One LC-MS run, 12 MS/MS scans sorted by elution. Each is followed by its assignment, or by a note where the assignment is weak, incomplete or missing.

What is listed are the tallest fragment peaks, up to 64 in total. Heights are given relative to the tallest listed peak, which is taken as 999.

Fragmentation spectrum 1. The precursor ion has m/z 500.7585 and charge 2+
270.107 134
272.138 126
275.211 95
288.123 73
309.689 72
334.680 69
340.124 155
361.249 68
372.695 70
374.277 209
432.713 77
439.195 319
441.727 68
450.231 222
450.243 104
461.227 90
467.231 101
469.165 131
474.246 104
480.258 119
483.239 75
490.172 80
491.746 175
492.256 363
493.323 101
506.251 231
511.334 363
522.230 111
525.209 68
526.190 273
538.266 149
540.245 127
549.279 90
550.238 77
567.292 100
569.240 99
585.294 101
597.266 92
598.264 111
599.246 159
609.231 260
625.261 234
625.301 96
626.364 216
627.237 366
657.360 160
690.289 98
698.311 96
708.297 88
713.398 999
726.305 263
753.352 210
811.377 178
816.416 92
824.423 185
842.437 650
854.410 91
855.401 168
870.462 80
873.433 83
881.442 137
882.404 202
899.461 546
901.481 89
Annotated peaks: 275.211 y2 | 374.277 y3 | 511.334 y4 | 626.364 y5 | 713.398 y6 | 842.437 y7 | 899.461 y8 | 450.231 y8++ | 288.123 b3 | 490.172 b5 | 627.237 b6 | 726.305 b7 | 854.410 b8 | 493.323 y4-H2O | 824.423 y7-H2O | 881.442 y8-H2O | 441.727 y8-NH3++ | 270.107 b3-H2O | 609.231 b6-H2O | 708.297 b7-H2O | 599.246 a6 | 698.311 a7 | 491.746 prec-H2O++ | 340.124 int SDH | 439.195 int SDHV | 480.258 int DHVK
Sequence: TGESDHVKK (secure)
Elemental formula: C41H69N13O16; Cleavages seen: 8 of 8; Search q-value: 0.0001

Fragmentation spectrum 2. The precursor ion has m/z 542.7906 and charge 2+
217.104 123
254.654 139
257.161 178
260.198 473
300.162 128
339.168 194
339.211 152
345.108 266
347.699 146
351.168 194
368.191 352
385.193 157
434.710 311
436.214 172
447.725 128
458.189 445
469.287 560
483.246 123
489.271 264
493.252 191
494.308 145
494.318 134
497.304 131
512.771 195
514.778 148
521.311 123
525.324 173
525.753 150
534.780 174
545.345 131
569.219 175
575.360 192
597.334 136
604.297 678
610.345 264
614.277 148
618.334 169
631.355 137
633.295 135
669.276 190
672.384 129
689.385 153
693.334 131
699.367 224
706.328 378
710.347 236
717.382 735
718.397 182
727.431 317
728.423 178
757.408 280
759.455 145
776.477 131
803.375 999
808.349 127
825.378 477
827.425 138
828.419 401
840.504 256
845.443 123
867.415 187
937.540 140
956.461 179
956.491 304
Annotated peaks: 260.198 y2 | 489.271 y4 | 604.297 y5 | 717.382 y6 | 845.443 y7 | 368.191 b4 | 710.347 b7 | 825.378 b8 | 699.367 y6-H2O | 827.425 y7-H2O | 828.419 y7-NH3 | 351.168 b4-NH3 | 693.334 b7-NH3 | 808.349 b8-NH3 | 345.108 int DND | 458.189 int IDND
Sequence: GVT[-18.0106]QIDNDLK (probable)
Elemental formula: C46H77N13O17; Cleavages seen: 6 of 9; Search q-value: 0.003

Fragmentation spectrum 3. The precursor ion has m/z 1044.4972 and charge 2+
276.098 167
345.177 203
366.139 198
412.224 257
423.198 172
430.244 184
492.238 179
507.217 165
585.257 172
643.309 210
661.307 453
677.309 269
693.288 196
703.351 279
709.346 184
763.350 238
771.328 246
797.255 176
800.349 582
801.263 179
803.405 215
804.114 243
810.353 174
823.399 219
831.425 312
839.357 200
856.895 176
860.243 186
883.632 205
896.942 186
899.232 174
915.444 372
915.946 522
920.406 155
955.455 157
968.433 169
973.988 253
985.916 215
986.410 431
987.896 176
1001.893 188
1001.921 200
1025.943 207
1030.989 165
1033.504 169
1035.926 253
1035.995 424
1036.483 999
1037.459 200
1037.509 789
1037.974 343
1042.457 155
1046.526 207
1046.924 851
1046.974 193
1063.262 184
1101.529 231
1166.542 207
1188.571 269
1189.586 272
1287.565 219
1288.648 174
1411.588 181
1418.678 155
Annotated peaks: 430.244 y4 | 831.425 y7 | 1189.586 y11 | 1288.648 y12 | 915.946 y18++ | 585.257 b6 | 800.349 b9 | 968.433 b11-H2O | 1035.995 prec-NH3++
Sequence: GAEPETGSAVSAAQ[+0.9840]C[+71.0371]QVGPTR (uncertain)

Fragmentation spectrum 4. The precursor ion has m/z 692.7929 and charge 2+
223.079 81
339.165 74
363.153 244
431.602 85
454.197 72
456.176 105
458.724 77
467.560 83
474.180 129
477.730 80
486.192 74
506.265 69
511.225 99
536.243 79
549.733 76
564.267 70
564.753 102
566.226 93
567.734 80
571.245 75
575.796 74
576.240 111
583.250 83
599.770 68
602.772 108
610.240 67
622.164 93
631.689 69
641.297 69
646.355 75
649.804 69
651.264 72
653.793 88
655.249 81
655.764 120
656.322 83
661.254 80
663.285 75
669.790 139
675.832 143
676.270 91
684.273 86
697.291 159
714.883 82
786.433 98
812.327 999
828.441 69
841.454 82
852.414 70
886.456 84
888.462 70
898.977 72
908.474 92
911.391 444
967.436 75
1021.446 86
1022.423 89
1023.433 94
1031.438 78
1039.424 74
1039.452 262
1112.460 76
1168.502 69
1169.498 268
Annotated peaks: 583.250 y4 | 697.291 y5 | 812.327 y6 | 911.391 y7 | 1039.452 y8 | 1168.502 y9 | 474.180 b4 | 566.226 y4-NH3 | 1021.446 y8-H2O | 1022.423 y8-NH3 | 511.225 y8-H2O++ | 576.240 y9-NH3++ | 456.176 b4-H2O | 684.273 prec-NH3++ | 1023.433 y8-NH3 isotope
Sequence: DTEQVDNW[+31.9898]MSK (uncertain); or DTEQVDNWM[+31.9898]SK (outside chance)

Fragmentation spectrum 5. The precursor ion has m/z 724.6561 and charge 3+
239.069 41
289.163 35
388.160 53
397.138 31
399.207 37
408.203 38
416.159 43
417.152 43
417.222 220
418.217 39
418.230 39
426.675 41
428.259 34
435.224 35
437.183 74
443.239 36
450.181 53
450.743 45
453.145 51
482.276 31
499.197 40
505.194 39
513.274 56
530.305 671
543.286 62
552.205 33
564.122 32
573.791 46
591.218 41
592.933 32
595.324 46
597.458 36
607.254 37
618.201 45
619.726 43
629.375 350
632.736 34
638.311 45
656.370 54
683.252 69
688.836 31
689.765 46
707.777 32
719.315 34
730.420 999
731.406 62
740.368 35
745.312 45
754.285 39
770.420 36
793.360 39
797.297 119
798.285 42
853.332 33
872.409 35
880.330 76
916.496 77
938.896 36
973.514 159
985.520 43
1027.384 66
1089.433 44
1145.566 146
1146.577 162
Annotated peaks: 289.163 y2 | 417.222 y3 | 530.305 y4 | 629.375 y5 | 730.420 y6 | 916.496 y7 | 973.514 y8 | 1145.566 y10 | 437.183 b3 | 552.205 b4 | 683.252 b5 | 797.297 b6 | 1027.384 b8 | 399.207 y3-H2O | 513.274 y4-NH3 | 880.330 b7-H2O | 416.159 int N[+0.9840]GGW | 453.145 int YC[+71.0371]D | 1146.577 y10 isotope
Sequence: VYC[+71.0371]DMNTEN[+0.9840]GGWTVIQNR (probable)
Elemental formula: C91H138N26O32S2; Cleavages seen: 12 of 17; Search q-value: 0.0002

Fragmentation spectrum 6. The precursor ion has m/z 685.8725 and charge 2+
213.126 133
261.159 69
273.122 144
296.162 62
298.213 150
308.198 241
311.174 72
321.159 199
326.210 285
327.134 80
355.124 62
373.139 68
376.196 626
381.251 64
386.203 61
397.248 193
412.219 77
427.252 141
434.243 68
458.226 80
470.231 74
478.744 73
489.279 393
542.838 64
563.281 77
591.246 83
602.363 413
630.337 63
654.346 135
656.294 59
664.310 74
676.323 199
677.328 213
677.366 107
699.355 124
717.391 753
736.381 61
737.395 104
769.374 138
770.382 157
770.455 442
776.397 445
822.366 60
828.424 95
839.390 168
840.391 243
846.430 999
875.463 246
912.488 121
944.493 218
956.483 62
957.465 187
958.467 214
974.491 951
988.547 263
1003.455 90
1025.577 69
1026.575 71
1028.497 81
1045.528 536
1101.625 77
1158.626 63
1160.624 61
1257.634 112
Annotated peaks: no ion series assigned
Sequence: no reliable match

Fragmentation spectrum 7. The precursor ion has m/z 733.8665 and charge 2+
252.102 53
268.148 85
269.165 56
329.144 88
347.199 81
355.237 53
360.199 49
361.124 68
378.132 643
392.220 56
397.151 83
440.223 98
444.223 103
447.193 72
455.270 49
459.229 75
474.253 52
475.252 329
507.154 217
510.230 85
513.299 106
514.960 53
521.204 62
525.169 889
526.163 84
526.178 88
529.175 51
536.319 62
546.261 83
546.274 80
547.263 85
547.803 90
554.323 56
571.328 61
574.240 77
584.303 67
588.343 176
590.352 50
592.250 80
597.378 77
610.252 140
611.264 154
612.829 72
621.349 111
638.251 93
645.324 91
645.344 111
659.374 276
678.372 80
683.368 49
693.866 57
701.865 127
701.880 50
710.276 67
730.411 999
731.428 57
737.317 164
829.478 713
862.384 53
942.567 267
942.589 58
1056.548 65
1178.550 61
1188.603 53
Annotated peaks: 347.199 y3 | 475.252 y4 | 588.343 y5 | 659.374 y6 | 730.411 y7 | 829.478 y8 | 942.567 y9 | 525.169 b4 | 638.251 b5 | 737.317 b6 | 507.154 b4-H2O | 610.252 a5 | 329.144 int QAE | 355.237 int IVAA | 447.193 int SDMI | 459.229 int DMIV
Sequence: [+27.9949]-YSDMIVAAIQAEK (favoured); or YS[+27.9949]DMIVAAIQAEK (outside chance)

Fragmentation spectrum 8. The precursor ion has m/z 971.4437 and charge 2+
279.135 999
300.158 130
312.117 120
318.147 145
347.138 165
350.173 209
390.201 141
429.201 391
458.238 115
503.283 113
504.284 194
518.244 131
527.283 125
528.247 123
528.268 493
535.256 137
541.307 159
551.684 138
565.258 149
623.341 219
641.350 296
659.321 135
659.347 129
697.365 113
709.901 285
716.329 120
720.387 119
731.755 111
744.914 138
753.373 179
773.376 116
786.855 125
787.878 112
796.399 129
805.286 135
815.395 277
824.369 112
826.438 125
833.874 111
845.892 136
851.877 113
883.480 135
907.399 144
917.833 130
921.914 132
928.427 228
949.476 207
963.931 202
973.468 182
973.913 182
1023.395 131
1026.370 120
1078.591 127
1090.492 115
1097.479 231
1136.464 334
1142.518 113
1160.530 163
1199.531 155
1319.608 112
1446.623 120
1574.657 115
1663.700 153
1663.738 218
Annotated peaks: 279.135 y2 | 350.173 y3 | 565.258 y5 | 429.201 b4 | 528.268 b5 | 641.350 b6 | 815.395 b7 | 1663.738 b16 | 312.117 b3-H2O | 623.341 b6-H2O | 1446.623 b14-H2O | 1574.657 b15-H2O | 300.158 int AEV | 347.138 int MSQ
Sequence: EAEVVLC[+71.0371]GGTESMSQAPY (probable)
Elemental formula: C81H128N20O31S2; Cleavages seen: 7 of 17; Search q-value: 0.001

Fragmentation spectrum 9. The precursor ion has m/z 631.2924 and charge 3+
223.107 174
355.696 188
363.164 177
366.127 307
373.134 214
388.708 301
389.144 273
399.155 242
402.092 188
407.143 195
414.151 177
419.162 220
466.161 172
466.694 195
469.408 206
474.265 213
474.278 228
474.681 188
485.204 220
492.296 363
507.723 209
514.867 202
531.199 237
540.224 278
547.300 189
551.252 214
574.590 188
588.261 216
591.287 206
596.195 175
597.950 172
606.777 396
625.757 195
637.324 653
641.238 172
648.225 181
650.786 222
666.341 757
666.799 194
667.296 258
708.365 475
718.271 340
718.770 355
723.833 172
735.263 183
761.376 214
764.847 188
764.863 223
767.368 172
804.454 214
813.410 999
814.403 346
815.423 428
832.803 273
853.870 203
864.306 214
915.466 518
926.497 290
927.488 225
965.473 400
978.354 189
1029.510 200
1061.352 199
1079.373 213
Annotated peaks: 492.296 y4 | 666.341 y5 | 813.410 y6 | 926.497 y7 | 864.306 b8
Sequence: M[+15.9949]EGNAEESTLFC[+71.0371]FAVR as its M+1 isotope (probable)
Elemental formula: C80H123N21O28S2; Cleavages seen: 5 of 15; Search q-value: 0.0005

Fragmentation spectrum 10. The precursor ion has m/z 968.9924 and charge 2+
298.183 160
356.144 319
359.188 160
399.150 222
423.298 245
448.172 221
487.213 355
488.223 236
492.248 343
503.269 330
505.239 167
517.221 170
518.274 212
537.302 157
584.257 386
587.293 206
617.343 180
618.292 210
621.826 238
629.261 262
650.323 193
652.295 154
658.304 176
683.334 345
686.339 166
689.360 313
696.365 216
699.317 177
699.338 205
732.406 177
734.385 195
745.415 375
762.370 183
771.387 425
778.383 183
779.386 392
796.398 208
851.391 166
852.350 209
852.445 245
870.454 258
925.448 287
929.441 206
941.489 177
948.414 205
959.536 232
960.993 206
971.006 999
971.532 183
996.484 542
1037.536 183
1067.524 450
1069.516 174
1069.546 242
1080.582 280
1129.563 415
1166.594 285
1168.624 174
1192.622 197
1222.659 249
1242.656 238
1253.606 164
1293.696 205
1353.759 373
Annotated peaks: 650.323 y5 | 778.383 y7 | 925.448 y8 | 996.484 y9 | 1067.524 y10 | 1166.594 y11 | 745.415 y14++ | 448.172 b5 | 658.304 b7 | 771.387 b8 | 870.454 b9 | 941.489 b10 | 852.445 b9-H2O
Sequence: TN[+0.9840]GSSPLLVAAFGAC[+71.0371]SLTR (probable)
Elemental formula: C83H137N23O28S; Cleavages seen: 8 of 18; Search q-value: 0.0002

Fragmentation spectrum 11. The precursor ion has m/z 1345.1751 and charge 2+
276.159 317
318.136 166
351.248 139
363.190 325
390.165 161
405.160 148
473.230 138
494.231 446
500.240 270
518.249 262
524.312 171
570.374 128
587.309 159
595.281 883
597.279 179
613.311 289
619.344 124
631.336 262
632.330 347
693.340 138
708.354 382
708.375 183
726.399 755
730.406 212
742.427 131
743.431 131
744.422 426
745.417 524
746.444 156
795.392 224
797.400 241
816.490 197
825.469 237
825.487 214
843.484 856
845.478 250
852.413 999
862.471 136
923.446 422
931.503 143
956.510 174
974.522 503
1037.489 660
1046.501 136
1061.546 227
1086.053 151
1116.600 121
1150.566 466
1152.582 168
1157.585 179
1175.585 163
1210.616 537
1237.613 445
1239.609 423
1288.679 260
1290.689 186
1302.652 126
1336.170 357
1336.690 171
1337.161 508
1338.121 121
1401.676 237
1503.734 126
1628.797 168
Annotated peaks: no ion series assigned
Sequence: none found

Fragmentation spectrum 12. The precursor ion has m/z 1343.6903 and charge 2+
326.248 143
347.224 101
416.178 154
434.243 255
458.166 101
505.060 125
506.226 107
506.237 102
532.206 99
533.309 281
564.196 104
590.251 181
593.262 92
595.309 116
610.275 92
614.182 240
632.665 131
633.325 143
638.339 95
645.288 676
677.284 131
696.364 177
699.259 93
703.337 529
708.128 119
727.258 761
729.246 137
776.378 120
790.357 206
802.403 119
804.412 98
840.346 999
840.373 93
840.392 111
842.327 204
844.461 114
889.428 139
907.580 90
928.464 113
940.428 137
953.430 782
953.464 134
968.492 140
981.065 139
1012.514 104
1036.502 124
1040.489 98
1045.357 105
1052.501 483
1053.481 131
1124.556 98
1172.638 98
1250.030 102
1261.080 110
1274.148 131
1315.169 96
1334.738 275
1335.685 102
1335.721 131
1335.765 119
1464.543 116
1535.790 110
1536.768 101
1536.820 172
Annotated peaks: 434.243 y3 | 533.309 y4 | 696.364 y5 | 1334.738 y11 | 1535.790 y13 | 614.182 b5 | 727.258 b6 | 840.346 b7 | 953.430 b8 | 1052.501 b9 | 590.251 int PDC[+47.9847]II | 703.337 int PDC[+47.9847]III
Sequence: YSPDC[+47.9847]IIIVVSNPVDILTYVTWK (outside chance)

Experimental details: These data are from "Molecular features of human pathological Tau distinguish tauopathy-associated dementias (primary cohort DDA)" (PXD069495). The sample was obtained from Homo sapiens. Experimental condition: material: cerebral cortex; clinical group: Alzheimer disease; extract: sarkosyl-insoluble fraction. The protein sample was treated with trypsin for digestion. The measurements were made on timsTOF Pro.